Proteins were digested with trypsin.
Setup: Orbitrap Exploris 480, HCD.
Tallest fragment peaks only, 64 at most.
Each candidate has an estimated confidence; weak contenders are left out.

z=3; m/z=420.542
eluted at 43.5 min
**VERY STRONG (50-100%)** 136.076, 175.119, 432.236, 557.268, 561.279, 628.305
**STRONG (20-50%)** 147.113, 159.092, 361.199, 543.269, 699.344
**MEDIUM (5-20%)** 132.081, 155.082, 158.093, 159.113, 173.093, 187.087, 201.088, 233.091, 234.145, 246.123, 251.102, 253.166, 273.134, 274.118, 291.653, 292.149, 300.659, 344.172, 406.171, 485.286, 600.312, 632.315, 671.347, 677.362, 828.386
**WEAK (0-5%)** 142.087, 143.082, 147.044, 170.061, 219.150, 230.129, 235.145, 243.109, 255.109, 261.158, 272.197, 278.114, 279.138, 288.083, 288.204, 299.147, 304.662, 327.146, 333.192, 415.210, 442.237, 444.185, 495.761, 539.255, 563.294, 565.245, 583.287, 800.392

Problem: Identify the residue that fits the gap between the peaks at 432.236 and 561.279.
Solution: Taking the difference yields 129.043, in agreement with glutamate (E), residue mass 129.043.

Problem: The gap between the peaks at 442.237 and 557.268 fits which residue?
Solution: That is a gap of 115.031, so it matches aspartate (D) (residue mass 115.027).

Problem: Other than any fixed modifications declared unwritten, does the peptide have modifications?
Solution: No, none.

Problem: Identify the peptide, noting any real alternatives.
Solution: LRDGDAAEAWR (99%)

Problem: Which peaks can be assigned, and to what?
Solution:
143.082,AA internal
158.093,y(1)-NH3+
159.092,immonium W
173.093,AE-CO internal
175.119,y(1)+
201.088,AE internal
253.166,b(2)-NH3+
279.138,b(5)++
288.083,DGD internal
344.172,y(2)-NH3+
361.199,y(2)+
415.210,y(3)-NH3+
432.236,y(3)+
442.237,b(4)+
444.185,RDGD internal
539.255,b(5)-H2O+
543.269,y(4)-H2O+
557.268,b(5)+
561.279,y(4)+
600.312,a(6)+
628.305,b(6)+
632.315,y(5)+
671.347,a(7)+
699.344,b(7)+
800.392,a(8)+
828.386,b(8)+